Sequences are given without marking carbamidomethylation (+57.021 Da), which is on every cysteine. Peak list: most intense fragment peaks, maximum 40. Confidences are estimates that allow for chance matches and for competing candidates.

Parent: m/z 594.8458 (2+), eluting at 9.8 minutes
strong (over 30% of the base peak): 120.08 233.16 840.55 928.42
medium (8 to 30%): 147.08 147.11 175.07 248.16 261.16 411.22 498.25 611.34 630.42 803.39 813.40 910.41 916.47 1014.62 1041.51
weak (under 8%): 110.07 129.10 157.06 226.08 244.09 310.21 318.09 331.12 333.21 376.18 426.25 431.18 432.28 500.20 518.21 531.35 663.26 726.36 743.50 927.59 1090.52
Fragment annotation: 147.11 [y1 +K] | 333.21 [y3 +SV] | 432.28 [y4 +V] | 531.35 [y5 +V] | 630.42 [y6 +V] | 743.50 [y7 +L] | 840.55 [y8 +P] | 927.59 [y9 +S] | 1014.62 [y10 +S] | 175.07 [b2 +SS] | 129.10 [y1-H2O] | 157.06 [b2-H2O] | 244.09 [b3-H2O] | 331.12 [b4-H2O] | 147.08 [a2] | 310.21 [PLV internal]
Ranked matches:
1. SSSSPLVVVSVK, probability 0.99
Modified residues: none
Elemental formula: C52H93N13O18
Error: +0.8 ppm
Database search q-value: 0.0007
Residues whose order the peaks leave open: S10-V11

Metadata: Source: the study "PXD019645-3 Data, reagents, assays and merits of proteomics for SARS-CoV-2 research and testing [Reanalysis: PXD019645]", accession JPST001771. The sample: material: cells. For digestion, trypsin was used. Mass spectrometer used: Orbitrap Fusion Lumos.